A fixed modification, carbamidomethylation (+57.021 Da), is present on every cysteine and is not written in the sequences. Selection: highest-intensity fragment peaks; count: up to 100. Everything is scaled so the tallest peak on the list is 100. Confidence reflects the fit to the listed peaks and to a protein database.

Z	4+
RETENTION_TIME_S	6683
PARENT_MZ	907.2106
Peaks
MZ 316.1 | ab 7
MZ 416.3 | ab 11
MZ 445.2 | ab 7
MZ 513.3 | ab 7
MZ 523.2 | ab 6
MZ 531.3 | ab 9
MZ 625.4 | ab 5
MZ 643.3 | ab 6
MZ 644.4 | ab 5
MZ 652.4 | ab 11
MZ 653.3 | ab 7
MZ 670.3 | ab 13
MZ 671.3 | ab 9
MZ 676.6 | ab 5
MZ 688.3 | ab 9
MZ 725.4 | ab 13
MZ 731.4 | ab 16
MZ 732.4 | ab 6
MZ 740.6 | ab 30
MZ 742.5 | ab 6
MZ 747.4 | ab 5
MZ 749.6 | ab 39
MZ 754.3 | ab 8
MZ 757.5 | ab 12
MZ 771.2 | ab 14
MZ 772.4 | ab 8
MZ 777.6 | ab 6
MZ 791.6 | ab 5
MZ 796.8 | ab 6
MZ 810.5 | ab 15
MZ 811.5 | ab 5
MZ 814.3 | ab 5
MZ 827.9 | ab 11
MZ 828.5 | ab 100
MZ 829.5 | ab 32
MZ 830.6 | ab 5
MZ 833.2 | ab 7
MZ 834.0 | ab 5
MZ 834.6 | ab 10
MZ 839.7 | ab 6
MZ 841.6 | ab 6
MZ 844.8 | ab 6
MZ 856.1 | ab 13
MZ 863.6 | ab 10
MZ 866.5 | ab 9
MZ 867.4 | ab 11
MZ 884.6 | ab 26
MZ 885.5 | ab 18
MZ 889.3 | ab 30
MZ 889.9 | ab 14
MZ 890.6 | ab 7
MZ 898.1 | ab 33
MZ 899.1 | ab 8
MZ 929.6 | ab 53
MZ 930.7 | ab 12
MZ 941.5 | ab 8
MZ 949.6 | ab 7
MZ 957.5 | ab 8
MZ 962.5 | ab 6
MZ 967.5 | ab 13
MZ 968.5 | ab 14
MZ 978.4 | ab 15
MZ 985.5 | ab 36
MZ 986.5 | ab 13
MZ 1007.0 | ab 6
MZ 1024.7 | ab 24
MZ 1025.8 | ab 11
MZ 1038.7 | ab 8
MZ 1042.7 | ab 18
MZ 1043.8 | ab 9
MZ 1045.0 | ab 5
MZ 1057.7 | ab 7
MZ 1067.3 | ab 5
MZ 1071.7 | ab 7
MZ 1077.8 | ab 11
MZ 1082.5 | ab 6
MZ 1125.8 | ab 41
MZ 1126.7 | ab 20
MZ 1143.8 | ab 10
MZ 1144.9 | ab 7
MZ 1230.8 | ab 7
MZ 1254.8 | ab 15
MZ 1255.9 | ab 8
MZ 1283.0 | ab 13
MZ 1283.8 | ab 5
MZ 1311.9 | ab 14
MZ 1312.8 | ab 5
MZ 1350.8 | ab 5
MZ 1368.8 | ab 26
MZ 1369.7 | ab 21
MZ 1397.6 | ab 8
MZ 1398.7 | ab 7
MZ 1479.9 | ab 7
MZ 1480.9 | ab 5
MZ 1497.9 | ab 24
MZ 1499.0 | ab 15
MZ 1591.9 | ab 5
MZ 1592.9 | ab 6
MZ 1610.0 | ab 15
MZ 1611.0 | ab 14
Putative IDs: {"LTNVYGPTETCVDASVHPVIPENAVQSAYVPIGK": 0.90}
PTMs: only the fixed ones; Molecular formula: C161H253N41O52S; Theoretical neutral mass: 3624.8134 Da; Intensity explained: 22%; Species: Bacillus subtilis; Order not fixed by the main ion series: L1-E9, T10-I20, E22-A24, V30-K34
Peaks accounted for: b8-H2O = 828.5, b21²⁺ = 1125.8, b8-H2O 13C = 829.5, y25³⁺ = 884.6, b24²⁺ = 1283.0, b20²⁺ = 1077.8, y8 = 834.6, y10²⁺ = 531.3, y13²⁺ = 688.3, b9-H2O = 957.5, y5 = 513.3, y9 = 962.5, y6 = 676.6, y7 = 747.4

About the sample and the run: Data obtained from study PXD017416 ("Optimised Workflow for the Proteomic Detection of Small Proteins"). Sample source (organism): Bacillus subtilis subsp. subtilis str. 168. Conditions of this sample: strain: 168 trp+; material: cells; extract: trypsin digest; method: LTQ Orbitrap Elite, CID. The protease used was trypsin. Which fragmentation method? CID. Low-resolution MS/MS; allow 0.5 m/z on fragment masses.